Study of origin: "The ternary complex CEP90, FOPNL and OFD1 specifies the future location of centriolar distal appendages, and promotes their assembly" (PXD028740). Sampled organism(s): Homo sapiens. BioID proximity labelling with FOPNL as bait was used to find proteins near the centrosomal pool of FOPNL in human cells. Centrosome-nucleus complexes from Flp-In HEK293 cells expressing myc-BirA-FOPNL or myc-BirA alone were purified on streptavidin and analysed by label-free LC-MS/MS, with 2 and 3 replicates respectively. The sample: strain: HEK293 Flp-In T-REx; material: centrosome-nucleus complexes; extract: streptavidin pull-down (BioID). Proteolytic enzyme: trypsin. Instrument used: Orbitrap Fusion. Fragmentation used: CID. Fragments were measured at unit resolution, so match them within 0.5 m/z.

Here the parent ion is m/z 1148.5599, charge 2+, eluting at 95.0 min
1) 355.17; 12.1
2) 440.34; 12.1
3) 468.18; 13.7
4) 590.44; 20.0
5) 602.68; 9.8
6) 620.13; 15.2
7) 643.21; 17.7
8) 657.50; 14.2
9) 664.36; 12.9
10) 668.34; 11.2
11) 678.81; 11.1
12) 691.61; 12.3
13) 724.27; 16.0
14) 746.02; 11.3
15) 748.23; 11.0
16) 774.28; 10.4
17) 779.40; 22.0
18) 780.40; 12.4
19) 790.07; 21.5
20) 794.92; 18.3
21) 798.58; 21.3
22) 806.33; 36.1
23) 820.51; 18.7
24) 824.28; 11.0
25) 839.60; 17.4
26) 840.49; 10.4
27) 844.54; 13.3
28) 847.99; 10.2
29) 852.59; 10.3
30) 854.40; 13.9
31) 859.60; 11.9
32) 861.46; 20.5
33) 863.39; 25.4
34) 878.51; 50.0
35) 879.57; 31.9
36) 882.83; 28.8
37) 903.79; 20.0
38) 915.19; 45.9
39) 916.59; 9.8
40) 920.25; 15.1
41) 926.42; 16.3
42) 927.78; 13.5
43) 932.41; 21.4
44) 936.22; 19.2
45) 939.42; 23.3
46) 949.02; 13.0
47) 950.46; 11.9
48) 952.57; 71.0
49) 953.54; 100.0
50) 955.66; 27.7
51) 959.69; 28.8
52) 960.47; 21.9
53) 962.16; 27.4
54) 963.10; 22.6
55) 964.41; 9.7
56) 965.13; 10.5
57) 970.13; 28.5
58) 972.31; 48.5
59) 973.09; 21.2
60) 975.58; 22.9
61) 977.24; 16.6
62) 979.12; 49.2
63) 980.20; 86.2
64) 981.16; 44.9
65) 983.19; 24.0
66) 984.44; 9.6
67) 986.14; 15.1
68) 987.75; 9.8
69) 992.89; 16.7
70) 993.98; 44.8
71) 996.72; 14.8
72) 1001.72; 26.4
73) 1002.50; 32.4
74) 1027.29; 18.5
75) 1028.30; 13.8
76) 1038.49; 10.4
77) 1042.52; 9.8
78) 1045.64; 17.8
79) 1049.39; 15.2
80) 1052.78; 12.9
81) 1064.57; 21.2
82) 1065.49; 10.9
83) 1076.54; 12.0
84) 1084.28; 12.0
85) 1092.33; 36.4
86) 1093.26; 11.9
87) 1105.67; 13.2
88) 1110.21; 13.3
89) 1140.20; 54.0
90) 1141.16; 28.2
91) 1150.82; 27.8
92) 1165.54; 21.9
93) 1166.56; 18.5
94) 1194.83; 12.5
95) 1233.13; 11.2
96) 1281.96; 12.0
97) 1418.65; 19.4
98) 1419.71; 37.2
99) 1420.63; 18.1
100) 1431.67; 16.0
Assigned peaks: 440.34 [a4] | 468.18 [b4] | 664.36 [b6] | 779.40 [b7] | 780.40 [b7 13C] | 806.33 [y7] | 861.46 [b8-NH3] | 878.51 [b8] | 879.57 [b8 13C] | 915.19 [y17²⁺] | 975.58 [b9] | 979.12 [y18²⁺] | 1092.33 [y20²⁺] | 1105.67 [y10] | 1418.65 [y13]
Peptide call: LPEQPVDVPSEIADSSMTRPQ
Reliability: near certain
Chemical formula: C97H158N26O36S; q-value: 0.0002; Precursor neutral mass: 2295.105 Da; Cleavage: one end was not made by the enzyme; Order not fixed by the main ion series: P2-E3, P5-V6, S10-E11, I12-D14, S15-Q21